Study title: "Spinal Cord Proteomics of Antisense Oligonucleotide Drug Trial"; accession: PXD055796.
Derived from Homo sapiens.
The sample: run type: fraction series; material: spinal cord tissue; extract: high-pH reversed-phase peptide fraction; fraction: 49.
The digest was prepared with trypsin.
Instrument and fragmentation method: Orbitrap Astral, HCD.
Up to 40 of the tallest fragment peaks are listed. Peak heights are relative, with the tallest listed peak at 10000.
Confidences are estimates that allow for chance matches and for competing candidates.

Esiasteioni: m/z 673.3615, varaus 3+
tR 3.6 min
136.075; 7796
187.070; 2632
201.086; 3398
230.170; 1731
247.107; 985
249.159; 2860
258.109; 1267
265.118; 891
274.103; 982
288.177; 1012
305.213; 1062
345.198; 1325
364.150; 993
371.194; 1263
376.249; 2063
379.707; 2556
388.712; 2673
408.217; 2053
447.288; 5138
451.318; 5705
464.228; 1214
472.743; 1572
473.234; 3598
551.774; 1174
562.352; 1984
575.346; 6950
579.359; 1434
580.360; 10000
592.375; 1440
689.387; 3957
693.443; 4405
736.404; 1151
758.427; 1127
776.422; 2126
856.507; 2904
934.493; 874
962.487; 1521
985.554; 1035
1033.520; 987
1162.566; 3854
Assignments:
451.318: y1
580.360: y2
693.443: y3
856.507: y4
985.554: y5
376.249: b1
447.288: b2
575.346: b3
689.387: b4
776.422: b5
962.487: b7
1033.520: b8
1162.566: b9
562.352: y2-H2O
934.493: a7
187.070: internal GE
201.086: internal EA
258.109: internal GEA
274.103: internal SGE
364.150: internal AEY
136.075: imm(Y)
305.213: tag ion
Assignment: [TMTpro]-AAQNSGEAEYIEK[TMTpro] (almost certain)
Elemental formula: C75[13C]14H142N18[15N]4O30
Calculated mass: 2017.0613 Da
Precursor error: +0.7 ppm
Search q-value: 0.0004
Source protein: Laminin subunit beta-1 (LAMB1, P07942)
Observed mass: 2017.063 Da